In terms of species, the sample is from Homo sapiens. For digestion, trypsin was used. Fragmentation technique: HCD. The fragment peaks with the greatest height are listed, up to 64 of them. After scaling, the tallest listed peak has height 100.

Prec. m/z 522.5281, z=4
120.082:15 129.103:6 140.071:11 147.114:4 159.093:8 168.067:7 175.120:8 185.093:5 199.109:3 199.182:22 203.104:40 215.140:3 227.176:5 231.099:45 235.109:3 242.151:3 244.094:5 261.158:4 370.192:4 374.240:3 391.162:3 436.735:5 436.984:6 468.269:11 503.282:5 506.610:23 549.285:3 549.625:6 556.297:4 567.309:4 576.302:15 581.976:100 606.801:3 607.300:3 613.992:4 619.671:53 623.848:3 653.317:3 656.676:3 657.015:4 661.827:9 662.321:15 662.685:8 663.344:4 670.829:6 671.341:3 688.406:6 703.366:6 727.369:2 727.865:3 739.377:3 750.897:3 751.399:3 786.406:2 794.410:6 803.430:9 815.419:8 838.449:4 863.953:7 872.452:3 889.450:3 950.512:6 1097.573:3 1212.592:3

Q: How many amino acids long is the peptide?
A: It contains 16 residues.

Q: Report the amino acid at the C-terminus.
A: Arginine, R.

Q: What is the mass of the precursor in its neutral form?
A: 2086.083 Da, found by subtracting 1.00728 from the m/z and multiplying the difference by 4.

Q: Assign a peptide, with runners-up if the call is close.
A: TELPEDRIQVWFQNRR
Conf.: confident

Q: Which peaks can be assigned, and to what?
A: y1 = 175.12, y8 2+ = 567.31, y9 2+ = 623.85, y10 3+ = 468.27, y11 3+ = 506.61, y12 3+ = 549.63, y13 3+ = 581.98, y13 4+ = 436.74, y14 3+ = 619.67, y15 3+ = 662.69, b2 = 231.10, y4-NH3 = 556.30, y5-NH3 = 703.37, y6-NH3 = 889.45, y11-NH3 2+ = 750.90, y12-NH3 2+ = 815.42, y13-NH3 2+ = 863.95, a2 = 203.10, internal IQ = 242.15, internal PEDRIQ = 739.38, imm. F = 120.08, imm. W = 159.09, y13 4+ isotope = 436.98, y11-NH3 2+ isotope = 751.40